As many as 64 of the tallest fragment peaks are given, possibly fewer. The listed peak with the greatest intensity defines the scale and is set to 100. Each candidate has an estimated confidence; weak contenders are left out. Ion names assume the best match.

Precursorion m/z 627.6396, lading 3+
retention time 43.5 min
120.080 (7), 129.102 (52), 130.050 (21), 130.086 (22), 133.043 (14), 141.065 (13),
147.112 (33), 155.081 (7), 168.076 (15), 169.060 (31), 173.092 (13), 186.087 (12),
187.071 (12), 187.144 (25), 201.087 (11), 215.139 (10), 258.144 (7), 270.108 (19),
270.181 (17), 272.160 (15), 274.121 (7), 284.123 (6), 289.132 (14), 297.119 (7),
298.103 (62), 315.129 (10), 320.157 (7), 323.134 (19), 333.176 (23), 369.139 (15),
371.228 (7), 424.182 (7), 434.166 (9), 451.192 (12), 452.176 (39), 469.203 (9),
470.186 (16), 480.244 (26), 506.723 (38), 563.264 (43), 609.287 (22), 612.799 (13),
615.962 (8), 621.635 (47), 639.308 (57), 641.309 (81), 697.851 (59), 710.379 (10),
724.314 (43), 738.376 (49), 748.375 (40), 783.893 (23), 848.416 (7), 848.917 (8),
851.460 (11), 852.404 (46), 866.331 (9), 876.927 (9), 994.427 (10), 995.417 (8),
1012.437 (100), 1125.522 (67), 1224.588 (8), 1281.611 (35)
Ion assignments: 120.080 = F immonium, 129.102 = y1-H2O, 130.086 = y1-NH3, 133.043 = C(cam) immonium, 147.112 = y1, 155.081 = internal AT-H2O, 168.076 = b2-H2O, 169.060 = b2-NH3, 173.092 = internal AT, 186.087 = b2, 187.071 = internal GE, 187.144 = internal TL-CO, 201.087 = internal EA, 215.139 = internal TL, 258.144 = y2-H2O, 270.181 = internal LGV, 272.160 = internal TLG, 274.121 = internal IC[Carbamidomethyl], 289.132 = internal C[Carbamidomethyl]K, 297.119 = b3-H2O, 298.103 = b3-NH3, 315.129 = b3, 333.176 = y3, 369.139 = b4-NH3, 371.228 = internal TLGV, 469.203 = b5-H2O, 470.186 = b5-NH3, 480.244 = y4, 506.723 = y8++, 563.264 = y9++, 609.287 = y5, 612.799 = y10++, 621.635 = parent-H2O+++, 639.308 = b7-H2O, 641.309 = y11++, 697.851 = y12++, 724.314 = y6, 738.376 = b8-H2O, 748.375 = y13++, 783.893 = y14++, 848.416 = y15++, 848.917 = y15++ isotope, 851.460 = b9-H2O, 852.404 = y7, 876.927 = y16++, 994.427 = y8-H2O, 995.417 = y8-NH3, 1012.437 = y8, 1125.522 = y9, 1224.588 = y10, 1281.611 = y11
Match: QGEATLGVIC[Carbamidomethyl]KDEFGEK [secure, 99%]
Molecular formula: C80H129N21O29S; Calculated mass: 1879.8986 Da; Precursor error: -0.9 ppm; Backbone bonds with an ion: 15 of 16; Precursor neutral mass: 1879.897 Da

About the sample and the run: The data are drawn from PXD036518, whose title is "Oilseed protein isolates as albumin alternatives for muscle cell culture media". Experimental condition: organism: Brassica napus; material: rapeseed protein isolate; extract: alkaline extraction, acid precipitation, soluble at pH 7.2, ultrafiltration 3 kDa. The enzyme used for digestion was trypsin. These are HCD spectra acquired on Orbitrap Exploris 480.